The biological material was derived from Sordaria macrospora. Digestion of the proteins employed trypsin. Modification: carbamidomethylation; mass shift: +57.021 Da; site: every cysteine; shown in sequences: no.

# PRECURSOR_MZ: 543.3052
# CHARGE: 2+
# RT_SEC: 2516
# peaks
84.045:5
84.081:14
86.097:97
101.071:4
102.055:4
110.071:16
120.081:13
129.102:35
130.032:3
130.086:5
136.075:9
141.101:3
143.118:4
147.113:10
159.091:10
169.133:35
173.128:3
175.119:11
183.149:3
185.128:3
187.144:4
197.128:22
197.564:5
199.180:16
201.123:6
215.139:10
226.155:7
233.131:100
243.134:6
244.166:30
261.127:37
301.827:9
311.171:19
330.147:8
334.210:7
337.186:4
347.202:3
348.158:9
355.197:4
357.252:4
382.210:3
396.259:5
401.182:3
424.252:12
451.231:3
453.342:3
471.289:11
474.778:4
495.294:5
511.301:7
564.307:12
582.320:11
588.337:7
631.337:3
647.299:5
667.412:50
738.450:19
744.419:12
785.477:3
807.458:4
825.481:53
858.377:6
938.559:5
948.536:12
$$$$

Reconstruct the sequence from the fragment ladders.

Neutral mass 1084.596 Da (precursor m/z 543.3052, 2+).

The y ions, taken from the C-terminus, build up from water plus a proton (19.018):
y1 147.113: +128.095 = K
y2 244.166: +97.053 = P
y3 357.252: +113.086 = L/I
y4 471.289: +114.037 = N
y6 667.412: +196.123 = a mass that would fit P + V
y7 738.450: +71.038 = A
y8 825.481: +87.031 = S
y9 938.559: +113.078 = L/I
MH+ minus the last y ion: 147.04 = M(+15.99)

We read the b series from the N-terminus, starting from a proton (1.007):
b2 261.127: +260.120 = a mass that would fit L/I + M(+15.99), or P + Y
b3 348.158: +87.031 = S

Partial sequence: M[+15.9949]LSA(196.123 Da)NLPK. Read L as L or I.

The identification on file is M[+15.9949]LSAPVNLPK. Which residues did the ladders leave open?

196.123 = PV (calculated 196.121)
Calculated mass 1084.595 Da; observed 1084.596 Da.

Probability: 99%
Peaks accounted for: 147.113 = y1; 244.166 = y2; 357.252 = y3; 471.289 = y4; 667.412 = y6; 334.210 = y6^2; 738.450 = y7; 825.481 = y8; 938.559 = y9; 261.127 = b2; 348.158 = b3; 129.102 = y1-H2O; 130.086 = y1-NH3; 226.155 = y2-H2O; 197.128 = b2-CH4SO; 330.147 = b3-H2O; 355.197 = b4-CH4SO; 401.182 = b4-H2O; 233.131 = a2; 511.301 = precursor-CH4SO^2; 173.128 = internal LS-CO; 201.123 = internal LS; 311.171 = internal PVN; 382.210 = internal APVN; 424.252 = internal PVNL; 84.081 = immonium K-NH3; 86.097 = immonium L/I